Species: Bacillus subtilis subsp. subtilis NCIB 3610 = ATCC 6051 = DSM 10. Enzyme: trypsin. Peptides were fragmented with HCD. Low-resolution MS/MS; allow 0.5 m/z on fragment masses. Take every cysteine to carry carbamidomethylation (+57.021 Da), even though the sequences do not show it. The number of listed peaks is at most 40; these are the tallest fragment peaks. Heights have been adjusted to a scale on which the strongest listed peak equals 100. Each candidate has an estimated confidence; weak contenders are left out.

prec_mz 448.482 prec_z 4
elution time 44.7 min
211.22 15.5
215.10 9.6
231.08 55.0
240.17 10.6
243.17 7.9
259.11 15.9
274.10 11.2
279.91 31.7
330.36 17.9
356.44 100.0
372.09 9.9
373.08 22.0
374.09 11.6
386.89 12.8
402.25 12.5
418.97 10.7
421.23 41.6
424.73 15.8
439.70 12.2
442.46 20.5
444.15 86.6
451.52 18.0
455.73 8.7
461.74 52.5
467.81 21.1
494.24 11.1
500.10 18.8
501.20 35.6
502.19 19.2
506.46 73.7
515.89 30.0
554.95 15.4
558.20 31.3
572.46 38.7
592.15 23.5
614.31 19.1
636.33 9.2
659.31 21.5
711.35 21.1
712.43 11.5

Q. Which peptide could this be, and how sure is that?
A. QFDEKLEELTHFVR (near certain)

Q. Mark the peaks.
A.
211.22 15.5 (y3++)
215.10 9.6 (unknown)
231.08 55.0 (unknown)
240.17 10.6 (unknown)
243.17 7.9 (unknown)
259.11 15.9 (b2-NH3+)
274.10 11.2 (y2+)
279.91 31.7 (y4++)
330.36 17.9 (y5++)
356.44 100.0 (unknown)
372.09 9.9 (unknown)
373.08 22.0 (b3-H2O+)
374.09 11.6 (unknown)
386.89 12.8 (y6++)
402.25 12.5 (unknown)
418.97 10.7 (unknown)
421.23 41.6 (y3+)
424.73 15.8 (y10+++)
439.70 12.2 (unknown)
442.46 20.5 (unknown)
444.15 86.6 (parent-H2O++++)
451.52 18.0 (y7++)
455.73 8.7 (unknown)
461.74 52.5 (unknown)
467.81 21.1 (y11+++)
494.24 11.1 (unknown)
500.10 18.8 (unknown)
501.20 35.6 (unknown)
502.19 19.2 (unknown)
506.46 73.7 (unknown)
515.89 30.0 (y8++)
554.95 15.4 (unknown)
558.20 31.3 (y4+)
572.46 38.7 (y9++)
592.15 23.5 (unknown)
614.31 19.1 (unknown)
636.33 9.2 (y10++)
659.31 21.5 (y5+)
711.35 21.1 (unknown)
712.43 11.5 (unknown)

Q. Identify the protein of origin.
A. N-acetyl-S-alkylcysteine monooxygenase (cmoO, O34846), residues 130 to 143.

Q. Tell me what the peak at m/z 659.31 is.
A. m/z 659.31 is identified as y5+, representing the last 5 residues (THFVR), charge 1+.

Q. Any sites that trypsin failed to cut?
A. 1 missed: after K5.